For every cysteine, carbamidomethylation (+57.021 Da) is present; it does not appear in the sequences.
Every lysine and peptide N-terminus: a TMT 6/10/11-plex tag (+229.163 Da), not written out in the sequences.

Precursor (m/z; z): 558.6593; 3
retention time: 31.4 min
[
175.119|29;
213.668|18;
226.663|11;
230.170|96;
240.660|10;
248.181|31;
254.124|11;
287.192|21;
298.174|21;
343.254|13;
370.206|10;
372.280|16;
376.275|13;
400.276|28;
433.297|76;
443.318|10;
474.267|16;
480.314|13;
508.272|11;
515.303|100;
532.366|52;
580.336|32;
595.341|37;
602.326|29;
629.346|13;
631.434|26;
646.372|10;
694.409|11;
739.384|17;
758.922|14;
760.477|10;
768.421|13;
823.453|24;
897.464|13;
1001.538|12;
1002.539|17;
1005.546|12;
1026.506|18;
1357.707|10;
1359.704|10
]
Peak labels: 376.28 [y1]; 433.30 [y2]; 532.37 [y3]; 631.43 [y4]; 760.48 [y5]; 580.34 [y8++]; 287.19 [b1]; 400.28 [b2]; 515.30 [b3]; 629.35 [b4]; 768.42 [b5-NH3]; 897.46 [b6-NH3]; 1026.51 [b7-NH3]; 372.28 [a2]; 230.17 [intact tag]
First choice: GLDNREEVVGK
Estimated confidence: near certain, 99%
Modified residues: only the fixed ones | Chemical formula: C66[13C]8H126N18[15N]2O23 | Calculated monoisotopic mass: 1672.9514 Da | Precursor error: +2.8 ppm | Intensity explained: 57% | Cleavages seen: 9 of 10 | Species: Mus musculus | Precursor neutral mass: 1672.956 Da | Order not shown by the fragments: R5-E6

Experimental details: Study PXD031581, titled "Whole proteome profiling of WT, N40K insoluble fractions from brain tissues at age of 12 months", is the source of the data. This sample is of Mus musculus origin. Sample conditions: run type: fraction series; material: hippocampus; time: 12 months of age; extract: RIPA-insoluble fraction (8 M urea, 2% SDS); tmt mix: wild type and N40K transgenic; fraction: 34. Proteins were proteolysed with trypsin. The measurements used Q Exactive HF as the mass spectrometer and HCD for fragmentation.